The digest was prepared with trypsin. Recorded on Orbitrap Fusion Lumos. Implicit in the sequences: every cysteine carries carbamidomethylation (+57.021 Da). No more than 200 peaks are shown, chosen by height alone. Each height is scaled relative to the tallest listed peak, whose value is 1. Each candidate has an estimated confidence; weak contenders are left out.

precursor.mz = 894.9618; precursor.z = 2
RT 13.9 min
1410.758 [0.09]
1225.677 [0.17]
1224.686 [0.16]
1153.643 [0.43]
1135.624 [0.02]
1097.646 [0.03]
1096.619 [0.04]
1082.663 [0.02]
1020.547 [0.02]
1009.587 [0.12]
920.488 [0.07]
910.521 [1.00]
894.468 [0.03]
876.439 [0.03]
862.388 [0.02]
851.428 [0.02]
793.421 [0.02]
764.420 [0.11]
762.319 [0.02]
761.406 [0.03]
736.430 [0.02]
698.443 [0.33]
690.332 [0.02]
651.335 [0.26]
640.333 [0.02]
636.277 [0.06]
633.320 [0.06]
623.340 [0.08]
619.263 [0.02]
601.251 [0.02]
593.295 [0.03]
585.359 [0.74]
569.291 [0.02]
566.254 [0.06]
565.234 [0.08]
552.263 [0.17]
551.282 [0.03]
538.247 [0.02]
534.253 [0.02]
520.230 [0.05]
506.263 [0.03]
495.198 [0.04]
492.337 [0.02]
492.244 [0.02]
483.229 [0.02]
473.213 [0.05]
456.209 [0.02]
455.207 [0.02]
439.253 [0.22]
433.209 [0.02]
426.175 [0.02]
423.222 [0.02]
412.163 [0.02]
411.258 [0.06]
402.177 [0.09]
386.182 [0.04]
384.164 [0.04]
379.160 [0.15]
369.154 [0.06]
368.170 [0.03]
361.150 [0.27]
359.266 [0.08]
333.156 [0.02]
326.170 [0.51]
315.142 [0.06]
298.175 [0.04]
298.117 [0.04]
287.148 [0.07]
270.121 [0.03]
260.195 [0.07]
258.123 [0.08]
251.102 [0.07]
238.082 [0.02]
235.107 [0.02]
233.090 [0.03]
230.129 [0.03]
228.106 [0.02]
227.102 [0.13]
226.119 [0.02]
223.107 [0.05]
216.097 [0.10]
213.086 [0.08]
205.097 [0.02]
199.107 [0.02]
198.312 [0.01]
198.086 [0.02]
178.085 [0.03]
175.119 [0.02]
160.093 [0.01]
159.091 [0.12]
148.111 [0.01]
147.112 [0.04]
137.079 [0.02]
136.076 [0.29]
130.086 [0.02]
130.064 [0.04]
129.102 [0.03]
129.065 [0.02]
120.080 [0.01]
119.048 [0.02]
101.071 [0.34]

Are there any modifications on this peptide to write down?
Modifications to report: none.

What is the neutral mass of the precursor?
1787.909 Da, i.e. (m/z − 1.00728) × 2.

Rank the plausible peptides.
YSQWAGSVPDLPEVIK 99%

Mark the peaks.
imm. Q 101.07 | int. AG 129.07 | y1-H2O 129.10 | y1-NH3 130.09 | imm. Y 136.08 | imm. Y isotope 137.08 | y1 147.11 | imm. W 159.09 | imm. W isotope 160.09 | int. SQ-H2O 198.09 | int. PE-CO 199.11 | int. PD 213.09 | int. SQ 216.10 | a2 223.11 | int. PE 227.10 | int. PE isotope 228.11 | int. WA-CO 230.13 | b2-H2O 233.09 | b2 251.10 | int. WA 258.12 | y2 260.20 | int. QW-CO 287.15 | int. QW 315.14 | int. PDL 326.17 | y3 359.27 | b3-H2O 361.15 | b3 379.16 | int. SQW-H2O 384.16 | int. QWA 386.18 | int. SQW 402.18 | int. PDLP 423.22 | int. LPEV 439.25 | int. SQWA 473.21 | int. PDLPE 552.26 | b4 565.23 | y5 585.36 | b5 636.28 | int. PDLPEV 651.34 | y6 698.44 | y14-NH3^2+ 761.41 | b7-H2O 762.32 | y8 910.52 | y9 1009.59 | y10 1096.62 | y11-H2O 1135.62 | y11 1153.64 | y12 1224.69 | y13 1410.76

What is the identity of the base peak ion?
The peak at m/z 910.521 is y8: the last 8 residues (PDLPEVIK), charge 1+.